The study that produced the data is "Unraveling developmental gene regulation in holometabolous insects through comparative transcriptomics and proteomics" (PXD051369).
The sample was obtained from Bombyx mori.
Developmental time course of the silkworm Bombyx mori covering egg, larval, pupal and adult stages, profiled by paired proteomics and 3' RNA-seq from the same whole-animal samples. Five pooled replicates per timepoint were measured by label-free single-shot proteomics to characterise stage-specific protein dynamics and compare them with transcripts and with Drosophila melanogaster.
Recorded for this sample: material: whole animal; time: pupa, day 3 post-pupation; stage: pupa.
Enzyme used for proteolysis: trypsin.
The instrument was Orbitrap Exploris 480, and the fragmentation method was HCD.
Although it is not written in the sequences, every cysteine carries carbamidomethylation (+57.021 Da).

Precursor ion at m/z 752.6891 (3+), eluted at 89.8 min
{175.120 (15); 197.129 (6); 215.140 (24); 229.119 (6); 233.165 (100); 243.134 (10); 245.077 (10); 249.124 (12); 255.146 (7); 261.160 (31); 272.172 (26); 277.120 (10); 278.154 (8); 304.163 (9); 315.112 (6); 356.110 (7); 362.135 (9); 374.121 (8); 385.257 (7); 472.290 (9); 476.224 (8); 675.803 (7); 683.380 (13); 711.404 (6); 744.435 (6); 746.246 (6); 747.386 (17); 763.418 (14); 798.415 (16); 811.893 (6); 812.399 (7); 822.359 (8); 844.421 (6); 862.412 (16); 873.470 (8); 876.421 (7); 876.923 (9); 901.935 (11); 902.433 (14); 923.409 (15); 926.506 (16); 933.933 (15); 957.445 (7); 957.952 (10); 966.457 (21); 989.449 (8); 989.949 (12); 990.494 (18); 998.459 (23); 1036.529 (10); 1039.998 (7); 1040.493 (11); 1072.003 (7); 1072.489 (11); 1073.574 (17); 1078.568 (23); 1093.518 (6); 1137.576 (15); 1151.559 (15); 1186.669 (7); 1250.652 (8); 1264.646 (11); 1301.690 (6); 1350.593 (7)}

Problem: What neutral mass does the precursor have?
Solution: The expression (m/z − 1.00728) × 3 evaluates to 2255.045 Da.

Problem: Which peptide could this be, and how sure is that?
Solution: LFEDEEQDLFKDM[Oxidation]QSLPR - very high, 99%

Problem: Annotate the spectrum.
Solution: 175.120 (y1), 229.119 (DL internal), 233.165 (a2), 245.077 (ED internal), 249.124 (FE-CO internal), 255.146 (y2-NH3), 261.160 (b2), 272.172 (y2), 277.120 (FE internal), 356.110 (EDE-H2O internal), 374.121 (EDE internal), 385.257 (y3), 472.290 (y4), 747.386 (y6), 798.415 (y7-CH4SO), 811.893 (y13++), 812.399 (y13++ iso1), 844.421 (y14-CH4SO++), 862.412 (y7), 876.421 (y14++), 876.923 (y14++ iso1), 901.935 (y15-CH4SO++), 902.433 (y15-CH4SO++ iso1), 926.506 (y8-CH4SO), 933.933 (y15++), 966.457 (y16-CH4SO++), 989.449 (y16-H2O++), 989.949 (y16-NH3++), 998.459 (y16++), 1073.574 (y9-CH4SO), 1137.576 (y9), 1186.669 (y10-CH4SO), 1250.652 (y10), 1301.690 (y11-CH4SO)

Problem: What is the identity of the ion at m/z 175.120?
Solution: Assignment for m/z 175.120: y1, i.e. the last residue (R), charge 1+.

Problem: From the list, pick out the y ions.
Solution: y1, y2, y3, y4, y6, y7, y9, y10, y13, y14, y15 and y16.

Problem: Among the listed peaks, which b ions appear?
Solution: b2.